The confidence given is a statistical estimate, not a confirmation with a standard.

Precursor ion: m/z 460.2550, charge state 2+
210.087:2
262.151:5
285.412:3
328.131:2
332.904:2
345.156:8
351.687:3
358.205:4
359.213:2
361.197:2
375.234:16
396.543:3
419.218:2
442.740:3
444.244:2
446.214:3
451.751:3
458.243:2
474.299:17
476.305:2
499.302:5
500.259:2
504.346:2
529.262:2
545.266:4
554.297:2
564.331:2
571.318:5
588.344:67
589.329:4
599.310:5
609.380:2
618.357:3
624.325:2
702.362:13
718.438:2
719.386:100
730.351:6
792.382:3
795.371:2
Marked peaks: y2 = 262.15, y3 = 375.23, y4 = 474.30, y5 = 588.34, y6 = 719.39, b4 = 446.21, b5 = 545.27, y3-NH3 = 358.21, y5-NH3 = 571.32, y6-NH3 = 702.36, y6-NH3^2+ = 351.69, internal MNV = 345.16, internal LMNV = 458.24
First choice: SLMNVLSR
Probability: 99%
Precursor mass error: -0.3 ppm
Cleavages seen: 5 of 7
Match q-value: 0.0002
Source protein: 2-oxoglutarate dehydrogenase E1 component (sucA, A0A0H3C4B5)
Residues: 908-915
Taxon: Caulobacter vibrioides
Neutral mass: 918.495 Da
Order not fixed by the main ion series: S1-L2, S7-R8

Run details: The sample was obtained from Caulobacter vibrioides NA1000. Sample details: strain: NA1000; medium: PYE. The enzyme used for digestion was trypsin. Data were collected on timsTOF Pro.